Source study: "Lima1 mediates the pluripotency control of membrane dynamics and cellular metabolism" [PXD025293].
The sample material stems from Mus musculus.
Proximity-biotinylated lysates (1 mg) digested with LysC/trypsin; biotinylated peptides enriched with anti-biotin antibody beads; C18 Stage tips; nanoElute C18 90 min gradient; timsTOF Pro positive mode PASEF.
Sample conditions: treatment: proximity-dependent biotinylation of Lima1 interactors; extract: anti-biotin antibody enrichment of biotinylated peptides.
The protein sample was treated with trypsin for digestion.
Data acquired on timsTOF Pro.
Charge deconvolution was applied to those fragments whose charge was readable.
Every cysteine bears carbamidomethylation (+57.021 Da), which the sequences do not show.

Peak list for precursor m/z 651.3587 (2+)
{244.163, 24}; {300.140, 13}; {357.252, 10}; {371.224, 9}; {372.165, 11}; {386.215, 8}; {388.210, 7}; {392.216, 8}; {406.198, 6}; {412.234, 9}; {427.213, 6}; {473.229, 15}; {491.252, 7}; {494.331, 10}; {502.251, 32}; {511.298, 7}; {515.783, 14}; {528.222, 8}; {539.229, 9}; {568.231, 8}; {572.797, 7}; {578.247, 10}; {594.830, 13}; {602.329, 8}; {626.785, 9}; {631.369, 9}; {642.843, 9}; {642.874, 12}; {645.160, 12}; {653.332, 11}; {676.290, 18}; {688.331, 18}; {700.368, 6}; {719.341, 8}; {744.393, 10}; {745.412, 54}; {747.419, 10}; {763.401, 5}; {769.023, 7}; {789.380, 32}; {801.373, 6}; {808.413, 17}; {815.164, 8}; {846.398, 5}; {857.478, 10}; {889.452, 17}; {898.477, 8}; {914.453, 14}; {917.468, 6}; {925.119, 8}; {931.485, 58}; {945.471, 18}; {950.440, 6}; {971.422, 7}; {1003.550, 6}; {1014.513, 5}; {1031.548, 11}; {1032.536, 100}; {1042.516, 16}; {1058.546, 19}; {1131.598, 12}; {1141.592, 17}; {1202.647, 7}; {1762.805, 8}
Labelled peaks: 1032.536 -> y9; 931.485 -> y8; 745.412 -> y7; 244.163 -> y2; 1058.546 -> b10; 945.471 -> b9; 808.413 -> b8; 473.229 -> b9^2; 914.453 -> y8-17; 1131.598 -> y10; 653.332 -> b7-18; 357.252 -> y3; 631.369 -> y5; 642.843 -> p-17^2; 371.224 -> b4; 1202.647 -> y11; 388.210 -> int. HHI; 917.468 -> a9; 1014.513 -> y9-18
Matches:
- VAVTWGGHHIPK [firm, 99%]
Modifications: none | Share of listed intensity explained: 46% | Protein: Filamin-B (Flnb, Q80X90)